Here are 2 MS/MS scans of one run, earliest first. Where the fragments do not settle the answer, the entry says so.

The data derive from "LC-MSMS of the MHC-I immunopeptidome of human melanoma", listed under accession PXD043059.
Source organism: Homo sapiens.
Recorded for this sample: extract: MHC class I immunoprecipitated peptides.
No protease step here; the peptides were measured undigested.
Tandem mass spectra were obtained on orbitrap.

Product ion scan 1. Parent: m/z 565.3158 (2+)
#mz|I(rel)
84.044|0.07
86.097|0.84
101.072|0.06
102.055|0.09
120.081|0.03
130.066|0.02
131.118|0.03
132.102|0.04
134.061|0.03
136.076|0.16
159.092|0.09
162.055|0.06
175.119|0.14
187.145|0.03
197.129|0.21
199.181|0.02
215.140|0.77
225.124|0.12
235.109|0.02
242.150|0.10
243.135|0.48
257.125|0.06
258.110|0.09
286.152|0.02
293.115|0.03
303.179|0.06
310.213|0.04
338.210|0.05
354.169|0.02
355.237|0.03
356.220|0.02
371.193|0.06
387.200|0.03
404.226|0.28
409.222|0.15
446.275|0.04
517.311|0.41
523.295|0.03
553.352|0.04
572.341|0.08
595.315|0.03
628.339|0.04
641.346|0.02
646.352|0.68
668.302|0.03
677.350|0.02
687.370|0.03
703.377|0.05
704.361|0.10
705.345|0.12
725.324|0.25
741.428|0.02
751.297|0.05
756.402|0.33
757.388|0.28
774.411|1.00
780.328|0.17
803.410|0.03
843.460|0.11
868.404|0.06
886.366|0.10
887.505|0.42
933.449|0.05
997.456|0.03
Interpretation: ELIQEITQR (98%)
Elemental formula: C48H84N14O17
Error: +2.8 ppm
Order not shown by the fragments: E1-L2
What each peak is: immonium E-H2O (84.044); immonium L/I (86.097); immonium Q (101.072); a1 (102.055); y1 (175.119); a2 (215.140); b2-H2O (225.124); internal IQ (242.150); b2 (243.135); internal QE (258.110); y2-NH3 (286.152); y2 (303.179); b3-H2O (338.210); internal LIQ (355.237); b3 (356.220); internal IQE (371.193); y3-NH3 (387.200); y3 (404.226); y4 (517.311); b5-H2O (595.315); y5-H2O (628.339); y5 (646.352); y6-H2O (756.402); y6-NH3 (757.388); y6 (774.411); y7 (887.505)

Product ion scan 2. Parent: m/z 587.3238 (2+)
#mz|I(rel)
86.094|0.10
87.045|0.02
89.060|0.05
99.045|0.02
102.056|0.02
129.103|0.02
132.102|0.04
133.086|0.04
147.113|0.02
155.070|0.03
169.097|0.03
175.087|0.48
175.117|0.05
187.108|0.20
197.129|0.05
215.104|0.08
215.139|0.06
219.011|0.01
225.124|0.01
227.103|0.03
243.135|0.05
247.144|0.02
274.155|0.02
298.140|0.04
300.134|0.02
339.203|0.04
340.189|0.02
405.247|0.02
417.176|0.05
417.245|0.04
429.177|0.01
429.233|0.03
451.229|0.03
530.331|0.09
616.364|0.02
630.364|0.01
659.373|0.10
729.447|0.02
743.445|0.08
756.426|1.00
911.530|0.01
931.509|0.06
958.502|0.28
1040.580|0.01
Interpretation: EISDLNELLK (70%) or none of these (30%)
What each peak is: immonium L/I (86.094); a1 (102.056); y1-H2O (129.103); y1 (147.113); a2 (215.139); b2-H2O (225.124); b2 (243.135); y5 (616.364); y6 (729.447); y8 (931.509)